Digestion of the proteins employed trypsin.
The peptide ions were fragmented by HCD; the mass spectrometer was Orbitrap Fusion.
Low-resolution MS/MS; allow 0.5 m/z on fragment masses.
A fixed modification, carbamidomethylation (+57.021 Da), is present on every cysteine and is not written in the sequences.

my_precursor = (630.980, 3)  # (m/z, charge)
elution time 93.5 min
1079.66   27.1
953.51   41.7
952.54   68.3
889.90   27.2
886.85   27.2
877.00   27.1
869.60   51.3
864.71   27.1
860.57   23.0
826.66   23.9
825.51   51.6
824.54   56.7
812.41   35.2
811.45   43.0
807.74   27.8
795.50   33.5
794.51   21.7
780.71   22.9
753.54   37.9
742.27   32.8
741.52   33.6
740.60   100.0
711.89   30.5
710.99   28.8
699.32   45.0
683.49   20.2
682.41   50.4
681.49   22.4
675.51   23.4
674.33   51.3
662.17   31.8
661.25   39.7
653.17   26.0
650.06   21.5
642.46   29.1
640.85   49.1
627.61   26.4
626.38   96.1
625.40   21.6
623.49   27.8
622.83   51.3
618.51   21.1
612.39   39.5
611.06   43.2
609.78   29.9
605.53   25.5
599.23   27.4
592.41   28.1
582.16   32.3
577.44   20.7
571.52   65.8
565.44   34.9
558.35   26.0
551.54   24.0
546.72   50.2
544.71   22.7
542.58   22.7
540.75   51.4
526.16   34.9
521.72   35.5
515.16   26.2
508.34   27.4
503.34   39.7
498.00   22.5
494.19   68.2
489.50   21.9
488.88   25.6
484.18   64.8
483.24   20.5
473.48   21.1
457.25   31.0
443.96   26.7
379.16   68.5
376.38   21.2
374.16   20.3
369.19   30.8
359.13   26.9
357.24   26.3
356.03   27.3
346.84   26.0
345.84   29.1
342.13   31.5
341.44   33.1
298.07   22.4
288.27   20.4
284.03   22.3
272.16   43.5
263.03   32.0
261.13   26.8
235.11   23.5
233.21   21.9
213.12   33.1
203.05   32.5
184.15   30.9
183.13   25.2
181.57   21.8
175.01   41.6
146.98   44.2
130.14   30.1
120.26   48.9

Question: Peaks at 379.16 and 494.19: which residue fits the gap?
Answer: The gap is 115.03, which matches aspartate (D), residue mass 115.03.

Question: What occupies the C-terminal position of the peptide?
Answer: Arginine, written R.

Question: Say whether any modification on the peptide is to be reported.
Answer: Negative.

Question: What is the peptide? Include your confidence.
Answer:
#1 TEANPEGLPIEVFDGFR (99%)

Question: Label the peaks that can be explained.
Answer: {"Imm-F": 120.26, "y1": 175.01, "a2": 203.05, "b3-H2O": 284.03, "y3": 379.16, "y4": 494.19, "y9(2+)": 540.75, "b7 or b13(2+)": 699.32, "y14(2+)": 795.50, "y7": 869.60, "y9": 1079.66}

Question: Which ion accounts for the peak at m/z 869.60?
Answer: It is y7 at m/z 869.60: the last 7 residues (EVFDGFR), charge 1+.